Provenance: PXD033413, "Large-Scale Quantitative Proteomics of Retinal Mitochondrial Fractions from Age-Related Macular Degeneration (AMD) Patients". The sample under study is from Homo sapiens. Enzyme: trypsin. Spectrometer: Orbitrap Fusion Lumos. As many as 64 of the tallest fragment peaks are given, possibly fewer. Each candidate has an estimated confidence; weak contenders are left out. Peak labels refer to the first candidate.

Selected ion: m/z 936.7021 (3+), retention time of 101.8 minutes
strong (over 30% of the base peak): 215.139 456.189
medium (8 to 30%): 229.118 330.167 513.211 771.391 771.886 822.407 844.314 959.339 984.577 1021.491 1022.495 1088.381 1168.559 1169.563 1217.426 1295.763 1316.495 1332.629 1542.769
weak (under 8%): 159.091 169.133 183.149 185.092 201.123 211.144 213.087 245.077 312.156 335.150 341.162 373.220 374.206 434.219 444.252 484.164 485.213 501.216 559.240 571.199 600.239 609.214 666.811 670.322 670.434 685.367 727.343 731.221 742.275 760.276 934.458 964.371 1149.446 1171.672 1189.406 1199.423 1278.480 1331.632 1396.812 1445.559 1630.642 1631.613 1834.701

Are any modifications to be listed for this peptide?
Yes, the peptide has carbamidomethylation on C2, carbamidomethylation on C6 and carbamidomethylation on C17.

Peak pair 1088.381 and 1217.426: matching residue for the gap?
The step is 129.045; glutamate (E) has residue mass 129.043 and matches it.

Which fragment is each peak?
y2 +PV (215.14) | y3 +D (330.17) | y6 +PGW (670.32) | y7 +G (727.34) | b4 (484.16) | b5 +S (571.20) | b6 +C(cam) (731.22) | b7 +L (844.31) | b8 +D (959.34) | b9 +E (1088.38) | b10 +E (1217.43) | b10++ (609.21) | b11 +V (1316.50) | b12 +E (1445.56) | b14 +GQ (1630.64) | b16 +GF (1834.70) | y3-H2O (312.16) | b10-H2O (1199.42) | int. DP-CO (185.09) | int. LD-CO (201.12) | int. DP (213.09) | int. LD (229.12) | int. DE (245.08) | int. PGW (341.16) | int. PGWD (456.19) | imm. W (159.09)

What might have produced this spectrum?
GC(cam)HESC(cam)LDEEVEGQGFC(cam)SGPGWDPV (near certain, 99%)

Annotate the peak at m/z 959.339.
That's b8 at m/z 959.339, in other words the first 8 residues (GCHESCLD), charge 1+.

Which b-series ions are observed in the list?
b4, b5, b6, b7, b8, b9, b10, b11, b12, b14 and b16.